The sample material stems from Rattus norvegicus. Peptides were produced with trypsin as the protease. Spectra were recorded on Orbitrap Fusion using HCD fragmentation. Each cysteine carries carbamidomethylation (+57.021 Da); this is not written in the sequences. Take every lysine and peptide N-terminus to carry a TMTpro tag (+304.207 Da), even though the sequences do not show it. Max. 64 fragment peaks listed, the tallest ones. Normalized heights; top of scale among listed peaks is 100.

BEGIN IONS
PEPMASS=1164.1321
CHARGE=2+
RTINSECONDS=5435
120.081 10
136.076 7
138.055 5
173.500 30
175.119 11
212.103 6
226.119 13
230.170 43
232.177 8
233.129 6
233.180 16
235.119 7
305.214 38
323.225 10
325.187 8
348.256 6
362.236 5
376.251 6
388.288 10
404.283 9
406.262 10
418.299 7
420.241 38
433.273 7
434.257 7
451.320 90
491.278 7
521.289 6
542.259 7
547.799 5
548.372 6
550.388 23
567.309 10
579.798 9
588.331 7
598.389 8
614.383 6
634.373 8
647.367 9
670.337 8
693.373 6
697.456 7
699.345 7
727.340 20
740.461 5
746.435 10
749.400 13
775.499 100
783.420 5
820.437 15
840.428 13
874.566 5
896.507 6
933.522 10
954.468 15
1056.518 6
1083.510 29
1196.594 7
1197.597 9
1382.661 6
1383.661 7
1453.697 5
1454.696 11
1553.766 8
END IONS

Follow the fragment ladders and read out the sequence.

Precursor m/z 1164.1321 at 2+ works out to 2326.250 Da neutral mass.

y series, C-terminal end first, starting from the mass of water plus a proton (19.018):
y1 451.320: +432.302 = K(+304.21)
y2 550.388: +99.068 = V
y4 775.499: +225.111 = a gap that could be P + Q
y5 874.566: +99.067 = V
Last y ion to MH+: 1452.69 = an unresolved gap

Beginning at a proton (1.007), read the b ions from the N-terminus:
b1 420.241: +419.234 = D with the terminal +304.21
b2 567.309: +147.068 = F
b3 727.340: +160.031 = C(+57.02)
b4 840.428: +113.088 = L/I
b5 954.468: +114.040 = N
b6 1083.510: +129.042 = E
b7 1196.594: +113.084 = L/I
b(n) 1382.661: +186.067 = a gap that could be W, or A + D, or E + G
b(n) 1453.697: +71.036 = A

From these steps alone: DFCLNEL<gap 186.067>AV<gap 225.111>VK. Mass does not tell L from I, so L stands for either.

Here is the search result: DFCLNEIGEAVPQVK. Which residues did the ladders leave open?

186.067: GE, 186.064 by calculation
225.111: PQ, 225.111 by calculation
Its calculated mass is 2326.249 Da, and the precursor gives 2326.250.

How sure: almost certain
Peak identities:
120.081	imm. F
226.119	internal-PQ
305.214	whole tag
325.187	internal-VPQ
420.241	b1+
451.320	y1+
550.388	y2+
567.309	b2+
699.345	a3+
727.340	b3+
775.499	y4+
840.428	b4+
874.566	y5+
954.468	b5+
1083.510	b6+
1196.594	b7+
1197.597	b7+ iso1
1382.661	b9+
1383.661	b9+ iso1
1453.697	b10+